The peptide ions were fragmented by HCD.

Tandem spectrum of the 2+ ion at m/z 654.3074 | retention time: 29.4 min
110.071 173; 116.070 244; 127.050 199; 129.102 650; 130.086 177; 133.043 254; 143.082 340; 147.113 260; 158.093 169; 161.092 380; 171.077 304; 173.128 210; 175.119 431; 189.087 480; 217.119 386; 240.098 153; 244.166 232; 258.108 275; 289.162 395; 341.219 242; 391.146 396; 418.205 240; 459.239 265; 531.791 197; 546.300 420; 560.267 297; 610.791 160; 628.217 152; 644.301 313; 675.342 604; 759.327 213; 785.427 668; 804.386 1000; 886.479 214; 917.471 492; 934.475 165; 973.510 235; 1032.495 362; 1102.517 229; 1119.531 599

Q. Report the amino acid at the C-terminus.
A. Arginine, written R.

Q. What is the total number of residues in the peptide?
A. The peptide has 11 residues.

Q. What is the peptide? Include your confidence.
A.
1) STSDIEEKENR: 0.99

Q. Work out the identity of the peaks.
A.
  175.119 y1 +R
  289.162 y2 +N
  418.205 y3 +E
  546.300 y4 +K
  675.342 y5 +E
  804.386 y6 +E
  917.471 y7 +I
  459.239 y7^2
  1032.495 y8 +D
  1119.531 y9 +S
  560.267 y9^2
  610.791 y10^2 +T
  189.087 b2 +ST
  391.146 b4 +SD
  158.093 y1-NH3
  171.077 b2-H2O
  258.108 b3-H2O
  161.092 a2

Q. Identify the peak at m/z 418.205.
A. The peak at m/z 418.205 is the ion y3, which here means the last 3 residues (ENR), charge 1+.

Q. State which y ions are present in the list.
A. y1, y2, y3, y4, y5, y6, y7, y8, y9 and y10.

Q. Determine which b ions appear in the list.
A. b2 and b4.